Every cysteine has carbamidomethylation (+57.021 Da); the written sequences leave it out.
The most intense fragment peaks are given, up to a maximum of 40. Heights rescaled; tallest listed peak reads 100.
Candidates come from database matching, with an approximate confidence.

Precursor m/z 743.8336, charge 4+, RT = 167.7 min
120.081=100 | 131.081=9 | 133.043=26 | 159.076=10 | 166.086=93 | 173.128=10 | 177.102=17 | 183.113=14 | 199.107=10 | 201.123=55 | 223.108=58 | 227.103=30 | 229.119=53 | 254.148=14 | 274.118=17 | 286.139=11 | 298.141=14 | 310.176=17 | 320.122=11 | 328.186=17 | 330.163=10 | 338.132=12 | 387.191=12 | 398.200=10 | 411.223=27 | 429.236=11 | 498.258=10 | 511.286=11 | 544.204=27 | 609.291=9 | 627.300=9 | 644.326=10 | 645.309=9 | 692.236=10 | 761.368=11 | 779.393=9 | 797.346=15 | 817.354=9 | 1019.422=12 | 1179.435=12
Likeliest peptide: EVVTSEDGSDCPEAMDLGTLSGIGTLDGF
Confidence: 90%
Modifications: only the fixed ones | Error: +3.4 ppm | Bond coverage: 12 of 28 | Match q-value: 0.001 | Protein: Fibrinogen alpha chain (FGA, P02671) | Termini: one end was not made by the enzyme
Ion assignments:
ion	m/z
y1	166.086
y2	223.108
y3	338.132
y6	609.291
y8	779.393
b2	229.119
b3	328.186
b4	429.236
b6	645.309
b8	817.354
b10	1019.422
b11	1179.435
y3-18	320.122
b3-18	310.176
b4-18	411.223
b5-18	498.258
b6-18	627.300
a2	201.123
GT-28 internal	131.081
GT internal	159.076
PE-28 internal	199.107
PE internal	227.103
DLG internal	286.139
PEA internal	298.141
PEAMD internal	544.204
immonium F	120.081
immonium C(cam)	133.043

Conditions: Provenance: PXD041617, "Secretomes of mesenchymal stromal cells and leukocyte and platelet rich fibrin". Sample organism: Homo sapiens. The sample: material: L-PRF conditioned medium; extract: conditioned medium, 3 kDa ultrafiltration. The digestion used trypsin. Fragmentation by HCD; spectra measured on LTQ Orbitrap Elite.